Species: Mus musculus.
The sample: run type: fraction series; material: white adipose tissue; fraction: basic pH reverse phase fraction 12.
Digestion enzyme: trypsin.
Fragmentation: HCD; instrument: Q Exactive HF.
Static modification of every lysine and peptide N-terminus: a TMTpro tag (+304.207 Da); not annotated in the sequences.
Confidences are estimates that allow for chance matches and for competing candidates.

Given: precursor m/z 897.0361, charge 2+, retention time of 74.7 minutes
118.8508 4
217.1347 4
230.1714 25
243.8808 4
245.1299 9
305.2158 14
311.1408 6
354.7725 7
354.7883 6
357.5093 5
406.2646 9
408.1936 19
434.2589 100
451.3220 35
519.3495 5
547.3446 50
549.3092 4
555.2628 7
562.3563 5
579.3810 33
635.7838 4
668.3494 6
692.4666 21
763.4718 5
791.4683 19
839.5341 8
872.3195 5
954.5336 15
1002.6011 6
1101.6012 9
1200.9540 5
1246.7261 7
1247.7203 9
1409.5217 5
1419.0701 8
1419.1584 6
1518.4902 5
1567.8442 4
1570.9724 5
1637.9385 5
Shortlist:
* ELPFYFLQK (very strong, 99%)
Mods: only the fixed ones
Calculated mass: 1792.0420 Da
Precursor error: +8.7 ppm
Matched intensity: 79%
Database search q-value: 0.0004
Measured neutral mass: 1792.058 Da
Fragment assignments: 451.3220: y1, 579.3810: y2, 692.4666: y3, 839.5341: y4, 1002.6011: y5, 1246.7261: y7, 434.2589: b1, 547.3446: b2, 791.4683: b4, 954.5336: b5, 1101.6012: b6, 562.3563: y2-NH3, 406.2646: a1, 519.3495: a2, 763.4718: a4, 217.1347: int PF-CO, 245.1299: int PF, 311.1408: int FY, 408.1936: int PFY, 555.2628: int PFYF, 668.3494: int PFYFL, 305.2158: whole tag, 1247.7203: y7 13C